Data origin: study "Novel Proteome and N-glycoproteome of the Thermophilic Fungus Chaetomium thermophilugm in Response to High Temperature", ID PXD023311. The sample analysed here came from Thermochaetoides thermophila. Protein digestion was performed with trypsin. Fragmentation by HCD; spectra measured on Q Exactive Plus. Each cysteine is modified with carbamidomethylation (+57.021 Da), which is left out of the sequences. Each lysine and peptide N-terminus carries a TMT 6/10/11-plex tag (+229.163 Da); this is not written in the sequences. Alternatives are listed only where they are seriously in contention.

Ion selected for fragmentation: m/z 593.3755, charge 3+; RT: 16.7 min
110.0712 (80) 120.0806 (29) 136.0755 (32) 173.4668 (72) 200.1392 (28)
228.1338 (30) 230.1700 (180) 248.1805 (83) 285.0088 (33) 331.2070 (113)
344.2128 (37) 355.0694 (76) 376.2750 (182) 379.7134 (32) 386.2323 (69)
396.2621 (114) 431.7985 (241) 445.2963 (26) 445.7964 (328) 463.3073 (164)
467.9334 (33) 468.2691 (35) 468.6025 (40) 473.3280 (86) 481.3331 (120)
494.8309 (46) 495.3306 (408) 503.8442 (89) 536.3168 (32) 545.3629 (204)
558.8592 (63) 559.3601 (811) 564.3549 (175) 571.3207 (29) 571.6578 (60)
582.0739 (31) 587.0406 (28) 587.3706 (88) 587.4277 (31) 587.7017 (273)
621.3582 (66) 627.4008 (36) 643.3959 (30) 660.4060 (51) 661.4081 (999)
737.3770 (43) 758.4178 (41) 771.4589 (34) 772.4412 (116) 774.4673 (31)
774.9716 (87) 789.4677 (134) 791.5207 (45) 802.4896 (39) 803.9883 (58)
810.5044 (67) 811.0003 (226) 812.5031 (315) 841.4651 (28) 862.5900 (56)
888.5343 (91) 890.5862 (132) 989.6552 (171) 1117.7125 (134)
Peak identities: y1 +K (376.2750), y2 +S (463.3073), y3 +T (564.3549), y4 +P (661.4081), y4++ (331.2070), y5 +Q (789.4677), y6 +V (888.5343), b1 +K (587.4277), b3 +FG (791.5207), b3++ (396.2621), b4 +V (890.5862), b4++ (445.7964), b5 +V (989.6552), b5++ (495.3306), b6 +Q (1117.7125), b6++ (559.3601), y2-H2O (445.2963), y4-H2O (643.3959), y5-H2O (771.4589), y5-NH3 (772.4412), y5-H2O++ (386.2323), a4 (862.5900), prec-H2O+++ (587.3706), prec-NH3+++ (587.7017), int(VQ-CO) (200.1392), int(VQ) (228.1338), imm F (120.0806), intact tag (230.1700)
Sequence: KFGVVQPTSK (firm)
Chemical formula: C74[13C]12H143N16[15N]3O20; Monoisotopic mass: 1777.1070 Da; Precursor mass error: -1.3 ppm; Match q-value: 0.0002; Source protein: Phosphoribosylformylglycinamidine synthase (CTHT_0031290, G0S4K1); Residues: 1001-1010; Neutral mass: 1777.105 Da; Residues whose order the peaks leave open: F2-G3